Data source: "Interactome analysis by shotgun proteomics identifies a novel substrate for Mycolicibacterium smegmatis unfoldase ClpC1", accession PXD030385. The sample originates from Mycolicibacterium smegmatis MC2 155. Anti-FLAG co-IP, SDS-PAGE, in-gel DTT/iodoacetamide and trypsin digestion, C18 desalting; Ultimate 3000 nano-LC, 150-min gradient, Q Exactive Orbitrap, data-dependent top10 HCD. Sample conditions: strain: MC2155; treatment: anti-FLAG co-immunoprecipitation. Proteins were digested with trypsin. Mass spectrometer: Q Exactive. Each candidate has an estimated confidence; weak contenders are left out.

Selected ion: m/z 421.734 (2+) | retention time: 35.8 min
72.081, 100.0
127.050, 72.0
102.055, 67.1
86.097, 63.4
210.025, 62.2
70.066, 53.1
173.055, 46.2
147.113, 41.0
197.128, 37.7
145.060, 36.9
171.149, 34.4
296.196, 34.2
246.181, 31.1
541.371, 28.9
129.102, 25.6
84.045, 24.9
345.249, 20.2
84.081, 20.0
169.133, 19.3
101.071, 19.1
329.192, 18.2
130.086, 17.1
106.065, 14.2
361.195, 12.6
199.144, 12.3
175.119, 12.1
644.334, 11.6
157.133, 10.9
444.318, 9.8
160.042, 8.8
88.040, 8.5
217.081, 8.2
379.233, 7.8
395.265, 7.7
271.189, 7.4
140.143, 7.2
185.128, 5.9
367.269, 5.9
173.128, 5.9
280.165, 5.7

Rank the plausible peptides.
1. GDEPVVVK 0.99

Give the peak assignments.
y1 at 147.113, y2 at 246.181, y3 at 345.249, y4 at 444.318, y5 at 541.371, y5^2 at 271.189, b2 at 173.055, y1-H2O at 129.102, y1-NH3 at 130.086, a2 at 145.060, int PVV at 296.196, int PVVV at 395.265, immonium P at 70.066, immonium V at 72.081, immonium E-H2O at 84.045, immonium K-NH3 at 84.081, immonium D at 88.040, immonium E at 102.055

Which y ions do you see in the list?
y1, y2, y3, y4 and y5.

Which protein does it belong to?
Isochorismatase hydrolase (MSMEG_4976, A0R239), residues 94 to 101.

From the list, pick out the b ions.
b2.

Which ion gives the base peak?
The peak at m/z 72.081 is the ion immonium V, which here means the immonium ion of valine.